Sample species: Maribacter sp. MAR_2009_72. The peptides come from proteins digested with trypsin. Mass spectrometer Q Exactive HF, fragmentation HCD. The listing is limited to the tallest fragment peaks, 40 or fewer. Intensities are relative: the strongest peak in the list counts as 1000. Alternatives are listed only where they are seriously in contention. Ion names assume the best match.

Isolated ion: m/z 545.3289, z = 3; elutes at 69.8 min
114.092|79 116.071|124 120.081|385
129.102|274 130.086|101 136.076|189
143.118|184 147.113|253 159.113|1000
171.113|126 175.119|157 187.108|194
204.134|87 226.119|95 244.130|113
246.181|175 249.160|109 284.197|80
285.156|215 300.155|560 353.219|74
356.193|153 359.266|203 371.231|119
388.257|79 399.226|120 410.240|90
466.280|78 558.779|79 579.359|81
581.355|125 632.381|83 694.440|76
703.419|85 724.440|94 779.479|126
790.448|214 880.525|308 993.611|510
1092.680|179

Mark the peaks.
{"175.119": "y1 +R", "466.280": "y3 +YK", "579.359": "y4 +L", "779.479": "y6 +SL", "880.525": "y7 +T", "993.611": "y8 +L", "1092.680": "y9 +V", "724.440": "y13²⁺", "187.108": "b2 +SV", "244.130": "b3 +G", "226.119": "b3-H2O", "159.113": "a2", "143.118": "internal GL-CO", "171.113": "internal GL", "284.197": "internal AVL", "285.156": "internal GLN", "356.193": "internal GLNA", "136.076": "Imm-Y"}

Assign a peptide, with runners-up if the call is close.
SVGLNAVLTSLLYKR
How sure: 0.99
Runners-up: none

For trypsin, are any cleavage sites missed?
Cleavage was missed after K14, for a total of 1.

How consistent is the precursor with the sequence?
Calculated m/z: 545.3260; error: +5.2 ppm.

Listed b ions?
b2 and b3.